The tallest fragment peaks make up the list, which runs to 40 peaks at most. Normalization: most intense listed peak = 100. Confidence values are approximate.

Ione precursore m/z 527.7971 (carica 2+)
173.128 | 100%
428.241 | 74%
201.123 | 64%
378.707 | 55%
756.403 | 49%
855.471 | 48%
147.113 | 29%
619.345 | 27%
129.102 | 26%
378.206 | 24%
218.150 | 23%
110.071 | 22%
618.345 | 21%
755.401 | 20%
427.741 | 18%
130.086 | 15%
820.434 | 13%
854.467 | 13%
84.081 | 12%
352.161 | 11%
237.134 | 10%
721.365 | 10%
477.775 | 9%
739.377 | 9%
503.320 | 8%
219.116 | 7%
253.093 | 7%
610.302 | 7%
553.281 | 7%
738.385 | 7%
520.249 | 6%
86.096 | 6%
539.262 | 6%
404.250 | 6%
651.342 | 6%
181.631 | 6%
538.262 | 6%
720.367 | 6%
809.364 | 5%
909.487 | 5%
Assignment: TVVHDVSVAK, 99%
Mods: none
Calculated mass: 1053.5819 Da
Precursor mass error: -2.1 ppm
Explained intensity: 56%
Backbone bonds with an ion: 8 of 9
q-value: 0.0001
Neutral mass: 1053.580 Da
Specificity: one end was not made by the enzyme
Order taken from the database: T1-V2
Fragment ions:
173.128 | 100% [a2]
428.241 | 74% [?]
201.123 | 64% [b2]
378.707 | 55% [?]
756.403 | 49% [?]
855.471 | 48% [?]
147.113 | 29% [y1]
619.345 | 27% [?]
129.102 | 26% [y1-18]
378.206 | 24% [y7(2+)]
218.150 | 23% [y2]
110.071 | 22% [imm. H]
618.345 | 21% [y6]
755.401 | 20% [y7]
427.741 | 18% [y8(2+)]
130.086 | 15% [y1-17]
820.434 | 13% [?]
854.467 | 13% [y8]
84.081 | 12% [imm. K-17]
352.161 | 11% [internal-VHD]
237.134 | 10% [internal-VH]
721.365 | 10% [?]
477.775 | 9% [?]
739.377 | 9% [?]
503.320 | 8% [y5]
219.116 | 7% [?]
253.093 | 7% [internal-HD]
610.302 | 7% [?]
553.281 | 7% [?]
738.385 | 7% [b7]
520.249 | 6% [?]
86.096 | 6% [?]
539.262 | 6% [?]
404.250 | 6% [y4]
651.342 | 6% [b6]
181.631 | 6% [?]
538.262 | 6% [?]
720.367 | 6% [b7-18]
809.364 | 5% [?]
909.487 | 5% [?]

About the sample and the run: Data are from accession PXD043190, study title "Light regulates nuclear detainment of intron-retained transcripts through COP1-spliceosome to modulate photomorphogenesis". Biological source: Arabidopsis thaliana. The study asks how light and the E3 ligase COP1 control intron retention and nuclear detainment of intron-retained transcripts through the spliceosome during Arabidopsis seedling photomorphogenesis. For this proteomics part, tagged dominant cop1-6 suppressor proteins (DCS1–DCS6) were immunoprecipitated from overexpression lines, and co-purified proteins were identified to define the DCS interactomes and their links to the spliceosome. Conditions of this sample: genotype: DCS1 overexpression (YFP tag); treatment: immunoprecipitation bait DCS1 (YFP tag). The peptides result from digestion with trypsin. Setup: Orbitrap Fusion, HCD.